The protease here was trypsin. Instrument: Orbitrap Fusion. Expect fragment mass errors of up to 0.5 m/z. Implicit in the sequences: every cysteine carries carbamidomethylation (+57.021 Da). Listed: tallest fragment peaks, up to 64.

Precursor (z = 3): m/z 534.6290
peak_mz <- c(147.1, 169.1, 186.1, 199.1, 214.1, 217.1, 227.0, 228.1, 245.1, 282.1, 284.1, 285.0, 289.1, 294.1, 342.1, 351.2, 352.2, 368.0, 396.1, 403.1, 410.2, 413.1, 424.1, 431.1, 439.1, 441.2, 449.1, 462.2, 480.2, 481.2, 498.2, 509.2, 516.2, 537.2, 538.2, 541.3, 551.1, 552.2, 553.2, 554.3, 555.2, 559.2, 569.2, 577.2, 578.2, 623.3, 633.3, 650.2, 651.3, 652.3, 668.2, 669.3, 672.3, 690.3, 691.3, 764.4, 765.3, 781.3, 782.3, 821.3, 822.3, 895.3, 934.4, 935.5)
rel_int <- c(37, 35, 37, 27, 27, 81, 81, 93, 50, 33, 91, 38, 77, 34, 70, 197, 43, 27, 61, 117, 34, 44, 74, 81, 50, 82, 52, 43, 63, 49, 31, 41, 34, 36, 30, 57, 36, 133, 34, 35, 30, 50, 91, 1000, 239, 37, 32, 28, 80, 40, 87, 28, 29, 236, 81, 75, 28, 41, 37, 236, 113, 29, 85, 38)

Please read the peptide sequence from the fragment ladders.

The neutral mass is 1600.865 Da for the 3+ precursor at m/z 534.6290.

y ladder as read from the C-terminus, with water plus a proton (19.018) as the base:
y1 147.1: +128.1 = K/Q
y2 294.1: +147.0 = F
y3 351.2: +57.1 = G
y5 577.2: +226.0 = a mass that would fit E + P, or L/I + L/I
y6 690.3: +113.1 = L/I
y7 821.3: +131.0 = M
y8 934.4: +113.1 = L/I
Mass difference, last y ion to MH+: 667.5 = a gap, not read here

b-ion series, N-terminus onward, starting at 1.007 (a proton):
b(n) 228.1: +227.1 = a mass that would fit A + R, or K/Q + V, or L/I + N
b(n) 342.1: +114.0 = N
b(n) 441.2: +99.1 = V
b(n) 498.2: +57.0 = G
b(n) 569.2: +71.0 = A
b(n) 668.2: +99.0 = V

Sequence with mass gaps: [227.1 Da]NVGAVLML[226.0 Da]GF(K/Q). L = Leu or Ile.

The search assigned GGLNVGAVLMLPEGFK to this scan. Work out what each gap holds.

227.1 Da is GGL, whose residues add up to 227.127.
226.0 Da is PE, whose residues add up to 226.095.
Peptide mass: 1600.865 Da (calculated).

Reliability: near certain, 99%
Fragment matches:
147.1,y1
294.1,y2
351.2,y3
577.2,y5
690.3,y6
821.3,y7
934.4,y8
228.1,b3
342.1,b4
441.2,b5
498.2,b6
569.2,b7
668.2,b8
462.2,y4-H2O
559.2,y5-H2O
672.3,y6-H2O
424.1,b5-NH3
552.2,b7-NH3
651.3,b8-NH3
352.2,y3 M+1
553.2,b7-NH3 M+1
578.2,y5 M+1
652.3,b8-NH3 M+1
669.3,b8 M+1
691.3,y6 M+1
822.3,y7 M+1
935.5,y8 M+1